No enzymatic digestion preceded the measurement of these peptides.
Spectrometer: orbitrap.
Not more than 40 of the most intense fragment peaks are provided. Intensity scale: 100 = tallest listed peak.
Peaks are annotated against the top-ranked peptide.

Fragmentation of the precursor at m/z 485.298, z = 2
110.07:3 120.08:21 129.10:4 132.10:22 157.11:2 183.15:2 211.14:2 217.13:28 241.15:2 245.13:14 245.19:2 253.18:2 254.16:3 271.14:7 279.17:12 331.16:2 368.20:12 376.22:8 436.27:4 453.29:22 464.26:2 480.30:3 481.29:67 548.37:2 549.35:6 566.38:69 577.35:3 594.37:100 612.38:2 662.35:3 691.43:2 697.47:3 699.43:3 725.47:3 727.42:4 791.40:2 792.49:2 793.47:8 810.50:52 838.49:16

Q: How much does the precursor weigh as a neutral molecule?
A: 968.581 Da, obtained as 2 × (m/z − 1.00728).

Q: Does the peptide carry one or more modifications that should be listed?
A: Nope.

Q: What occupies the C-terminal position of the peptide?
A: Leucine or isoleucine (L/I).

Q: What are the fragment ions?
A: imm. F = 120.08, y1+ = 132.10, int LP-CO = 183.15, int LP = 211.14, int PF-CO = 217.13, b4++ = 241.15, int PF = 245.13, b2+ = 254.16, y2+ = 279.17, b3+ = 368.20, y3+ = 376.22, a4+ = 453.29, b4-NH3+ = 464.26, b4+ = 481.29, a5+ = 566.38, b5-NH3+ = 577.35, b5+ = 594.37, b6+ = 691.43, a7+ = 810.50, b7+ = 838.49

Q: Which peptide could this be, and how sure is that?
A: RPNLLPFL
Chance of being right: 99%
Alternatives: -

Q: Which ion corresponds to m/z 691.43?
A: m/z 691.43 is b6+: the first 6 residues (RPNLLP), charge 1+.

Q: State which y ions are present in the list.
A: y1, y2 and y3.

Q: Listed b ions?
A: b2, b3, b4, b5, b6 and b7.

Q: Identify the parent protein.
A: Vacuolar protein sorting-associated protein 41 homolog (VPS41, P49754), residues 625 to 632.